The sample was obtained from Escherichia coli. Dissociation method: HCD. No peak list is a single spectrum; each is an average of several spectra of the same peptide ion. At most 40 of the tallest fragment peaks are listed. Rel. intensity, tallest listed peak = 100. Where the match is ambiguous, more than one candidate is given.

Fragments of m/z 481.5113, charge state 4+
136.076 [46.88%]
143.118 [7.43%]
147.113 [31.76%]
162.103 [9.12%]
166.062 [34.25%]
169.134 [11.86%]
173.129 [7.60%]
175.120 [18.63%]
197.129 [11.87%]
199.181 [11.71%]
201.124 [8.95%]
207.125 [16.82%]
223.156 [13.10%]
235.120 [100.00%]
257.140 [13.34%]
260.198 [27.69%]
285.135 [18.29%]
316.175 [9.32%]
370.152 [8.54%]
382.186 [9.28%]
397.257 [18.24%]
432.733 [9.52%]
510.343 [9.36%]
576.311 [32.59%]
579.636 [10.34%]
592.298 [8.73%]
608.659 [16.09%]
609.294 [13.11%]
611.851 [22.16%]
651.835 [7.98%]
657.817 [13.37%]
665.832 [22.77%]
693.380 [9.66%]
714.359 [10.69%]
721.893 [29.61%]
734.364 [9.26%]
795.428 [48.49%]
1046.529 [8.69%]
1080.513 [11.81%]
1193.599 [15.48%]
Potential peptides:
1) VPHFGYADRIQEIHIK [high, 99%]
Monoisotopic mass: 1922.0163 Da | Explained intensity: 61% | Bonds covered: 10 of 15 | Protein: Phosphoheptose isomerase (gmhA, P63224) | Location: 162-177 | Species: Escherichia coli | Residues whose order the peaks leave open: A7-E12
Peak annotations: 147.113 y1 | 260.198 y2 | 397.257 y3 | 510.343 y4 | 611.851 y10 2+ | 693.380 y11 2+ | 721.893 y12 2+ | 795.428 y13 2+ | 608.659 y15 3+ | 197.129 b2 | 316.175 b3-H2O | 169.134 a2 | 207.125 PH-CO internal | 235.120 PH internal | 257.140 HF-CO internal | 285.135 HF internal | 382.186 PHF internal | 136.076 Imm-Y